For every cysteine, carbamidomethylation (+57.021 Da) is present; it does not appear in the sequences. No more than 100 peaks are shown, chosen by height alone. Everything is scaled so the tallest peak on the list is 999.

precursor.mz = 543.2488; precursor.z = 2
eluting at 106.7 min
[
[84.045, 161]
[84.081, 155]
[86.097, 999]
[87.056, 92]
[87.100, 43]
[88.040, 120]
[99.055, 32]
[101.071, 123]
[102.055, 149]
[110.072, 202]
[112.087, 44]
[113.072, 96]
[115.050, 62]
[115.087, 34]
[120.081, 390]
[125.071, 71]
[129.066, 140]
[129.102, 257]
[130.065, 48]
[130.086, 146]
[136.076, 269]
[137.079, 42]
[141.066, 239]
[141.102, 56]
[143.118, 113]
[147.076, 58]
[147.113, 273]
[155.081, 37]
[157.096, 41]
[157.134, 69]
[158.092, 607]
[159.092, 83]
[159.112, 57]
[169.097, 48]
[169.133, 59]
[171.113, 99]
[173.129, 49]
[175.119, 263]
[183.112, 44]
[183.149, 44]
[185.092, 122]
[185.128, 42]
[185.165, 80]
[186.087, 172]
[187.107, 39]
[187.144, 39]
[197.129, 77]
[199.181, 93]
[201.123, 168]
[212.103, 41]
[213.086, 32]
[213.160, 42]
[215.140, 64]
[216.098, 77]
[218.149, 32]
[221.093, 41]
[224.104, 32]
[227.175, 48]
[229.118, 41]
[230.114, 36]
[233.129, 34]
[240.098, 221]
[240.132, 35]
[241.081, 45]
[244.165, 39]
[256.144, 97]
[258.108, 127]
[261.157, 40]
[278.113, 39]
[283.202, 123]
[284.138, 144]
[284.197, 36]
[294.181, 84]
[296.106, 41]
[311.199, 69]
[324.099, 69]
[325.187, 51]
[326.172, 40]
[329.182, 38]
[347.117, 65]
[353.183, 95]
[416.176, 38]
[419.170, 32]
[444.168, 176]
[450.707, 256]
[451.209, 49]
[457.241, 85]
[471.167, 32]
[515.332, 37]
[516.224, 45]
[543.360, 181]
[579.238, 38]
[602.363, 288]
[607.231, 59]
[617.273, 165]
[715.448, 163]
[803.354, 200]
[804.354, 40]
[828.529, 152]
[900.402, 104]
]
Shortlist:
1. NAPWCYFK: 99%
PTMs: only the fixed ones; Molecular formula: C52H68N12O12S; Calculated monoisotopic mass: 1084.4800 Da; Precursor error: +2.8 ppm; Protein: P-type domain-containing protein (aagr-2, Q21750); Protein's organism: Caenorhabditis elegans; Precursor neutral mass: 1084.483 Da; Residues the ladder does not order: N1-A2
Fragment ions:
158.092 → a2
120.081 → imm. F
147.113 → y1
136.076 → imm. Y
129.102 → y1-H2O
450.707 → y6²⁺
803.354 → y5
444.168 → PWC internal
186.087 → b2
617.273 → y4
84.081 → imm. K-NH3
130.086 → y1-NH3
900.402 → y6
87.056 → a1
457.241 → y3
294.181 → y2
159.092 → imm. W
607.231 → PWCY internal
451.209 → y6²⁺+i
137.079 → imm. Y+i
804.354 → y5+i
471.167 → CYF internal

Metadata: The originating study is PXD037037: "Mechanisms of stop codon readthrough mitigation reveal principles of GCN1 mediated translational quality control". The study's record names Caenorhabditis elegans and Homo sapiens. Digestion enzyme: trypsin. The peptide ions were fragmented by HCD; the mass spectrometer was Q Exactive HF.